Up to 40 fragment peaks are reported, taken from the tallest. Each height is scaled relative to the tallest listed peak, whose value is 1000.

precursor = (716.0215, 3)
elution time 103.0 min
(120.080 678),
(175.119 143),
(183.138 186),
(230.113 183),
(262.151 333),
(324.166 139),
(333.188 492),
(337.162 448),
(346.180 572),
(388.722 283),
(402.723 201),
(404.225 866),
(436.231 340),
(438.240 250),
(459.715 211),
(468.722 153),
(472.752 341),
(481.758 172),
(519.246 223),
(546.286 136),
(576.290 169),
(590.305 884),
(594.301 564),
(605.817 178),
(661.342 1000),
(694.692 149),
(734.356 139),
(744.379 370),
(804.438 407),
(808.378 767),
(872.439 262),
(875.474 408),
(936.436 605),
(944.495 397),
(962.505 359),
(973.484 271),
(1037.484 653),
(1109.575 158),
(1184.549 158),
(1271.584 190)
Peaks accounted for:
175.12: y(1)
262.15: y(2)
333.19: y(3)
404.23: y(4)
590.31: y(5)
661.34: y(6)
808.38: y(7)
936.44: y(8)
468.72: y(8)²⁺
1037.48: y(9)
519.25: y(9)²⁺
1184.55: y(10)
1271.58: y(11)
337.16: b(3)
436.23: b(4)
594.30: b(6)
346.18: b(7)²⁺
804.44: b(8)
402.72: b(8)²⁺
875.47: b(9)
438.24: b(9)²⁺
962.51: b(10)
481.76: b(10)²⁺
1109.58: b(11)
605.82: b(12)²⁺
744.38: y(7)-CH4SO
872.44: y(8)-CH4SO
459.72: y(8)-H2O²⁺
973.48: y(9)-CH4SO
576.29: b(6)-H2O
944.50: b(10)-H2O
472.75: b(10)-H2O²⁺
546.29: b(11)-H2O²⁺
734.36: b(14)-H2O²⁺
694.69: prec-CH4SO³⁺
230.11: internal-TQ
120.08: immonium F
Leading candidate: AQHVGTPIASFTQM[Oxidation]AWAASR, near certain
Modifications: oxidation on M14 | Elemental formula: C94H144N28O28S | Monoisotopic mass: 2145.0426 Da | Intensity explained: 96% | Measured neutral mass: 2145.043 Da | Stretches of unproven order: A1-H3, G5-T6

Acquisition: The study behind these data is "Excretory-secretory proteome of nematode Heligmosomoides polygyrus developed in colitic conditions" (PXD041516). The sample under study is from Heligmosomoides polygyrus bakeri. Conditions of this sample: material: excretory-secretory products; time: L4 stage (6 days post infection). enzyme=trypsin. Measured on LTQ Orbitrap Elite.